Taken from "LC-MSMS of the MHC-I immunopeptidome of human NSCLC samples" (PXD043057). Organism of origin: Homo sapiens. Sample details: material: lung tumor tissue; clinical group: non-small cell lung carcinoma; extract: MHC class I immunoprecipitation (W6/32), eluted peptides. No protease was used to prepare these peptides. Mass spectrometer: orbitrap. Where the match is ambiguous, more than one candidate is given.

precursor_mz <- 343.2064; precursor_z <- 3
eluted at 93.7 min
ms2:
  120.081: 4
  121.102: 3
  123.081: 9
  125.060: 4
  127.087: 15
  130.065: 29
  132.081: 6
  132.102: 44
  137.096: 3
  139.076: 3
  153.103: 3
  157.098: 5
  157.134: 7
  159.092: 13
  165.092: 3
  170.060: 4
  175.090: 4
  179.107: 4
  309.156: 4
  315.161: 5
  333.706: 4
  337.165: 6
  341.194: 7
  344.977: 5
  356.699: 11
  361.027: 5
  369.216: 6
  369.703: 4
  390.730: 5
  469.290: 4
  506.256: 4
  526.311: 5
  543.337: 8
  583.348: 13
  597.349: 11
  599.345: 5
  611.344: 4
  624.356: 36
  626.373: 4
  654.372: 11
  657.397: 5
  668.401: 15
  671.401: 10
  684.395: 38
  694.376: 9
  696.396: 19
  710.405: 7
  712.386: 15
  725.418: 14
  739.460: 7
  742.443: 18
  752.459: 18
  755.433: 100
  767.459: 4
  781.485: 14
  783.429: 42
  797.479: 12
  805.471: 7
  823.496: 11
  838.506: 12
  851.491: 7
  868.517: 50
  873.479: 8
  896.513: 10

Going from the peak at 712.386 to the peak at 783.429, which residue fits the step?
The gap is 71.043, which matches alanine (A), residue mass 71.037.

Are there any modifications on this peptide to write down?
Negative.

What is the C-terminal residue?
Leucine or isoleucine, i.e. L/I.

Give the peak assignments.
y_1 +L = 132.102 | b_3 +SPR = 341.194 | b_4 +K = 469.290 | b_5 +G = 526.311 | b_6 +W = 712.386 | b_6 2+ = 356.699 | b_7 +A = 783.429 | b_8 +L = 896.513 | b_6-H2O = 694.376 | a_2 = 157.098 | a_6 = 684.395 | a_7 = 755.433 | a_8 = 868.517 | int(PRKGWA) = 696.396 | immonium W = 159.092

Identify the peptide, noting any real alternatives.
SPRKGWALL
Probability: 99%

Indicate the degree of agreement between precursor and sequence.
Computed m/z 343.2064, giving -0.1 ppm error.

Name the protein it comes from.
Multifunctional procollagen lysine hydroxylase and glycosyltransferase LH3 (PLOD3, O60568), residues 702 to 710.

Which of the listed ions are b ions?
b3, b4, b5, b6, b7 and b8.

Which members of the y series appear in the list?
y1.